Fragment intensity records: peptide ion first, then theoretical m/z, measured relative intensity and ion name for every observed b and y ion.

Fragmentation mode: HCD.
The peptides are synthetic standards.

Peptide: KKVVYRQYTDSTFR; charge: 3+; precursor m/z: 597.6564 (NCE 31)
129.10 35 b2^2+
175.12 5 y1
257.20 8 b2
356.27 5 b3
510.27 15 y4
587.29 2 y9^2+
625.29 2 y5
641.35 2 b10^2+
668.82 10 y10^2+
718.35 34 y11^2+
726.34 4 y6
767.89 100 y12^2+
831.93 59 y13^2+
889.41 1 y7
1017.46 1 y8

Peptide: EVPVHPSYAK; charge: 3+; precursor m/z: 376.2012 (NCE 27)
147.11 16 y1
218.15 8 y2
229.12 9 b2
283.15 62 y5^2+
351.68 63 y6^2+
381.21 11 y3
401.22 16 y7^2+
449.74 86 y8^2+
468.25 24 y4
565.30 100 y5
702.36 37 y6
801.43 8 y7

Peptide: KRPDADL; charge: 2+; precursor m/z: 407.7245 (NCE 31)
132.10 55 y1
247.13 20 y2
285.20 22 b2
342.18 22 b6^2+
497.28 53 b4
568.32 30 b5
683.35 100 b6

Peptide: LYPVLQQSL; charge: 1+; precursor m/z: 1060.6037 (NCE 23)
347.19 4 y3
374.21 2 b3
473.28 5 b4
475.25 11 y4
586.36 12 b5
588.34 13 y5
714.42 24 b6
784.46 100 y7
842.48 26 b7
929.51 16 b8
947.52 2 y8

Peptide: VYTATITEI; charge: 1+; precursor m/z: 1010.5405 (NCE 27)
261.14 12 y2
263.14 47 b2
362.19 62 y3
364.19 65 b3
435.22 35 b4
475.28 9 y4
536.27 100 b5
649.36 53 b6
750.40 35 b7
879.45 26 b8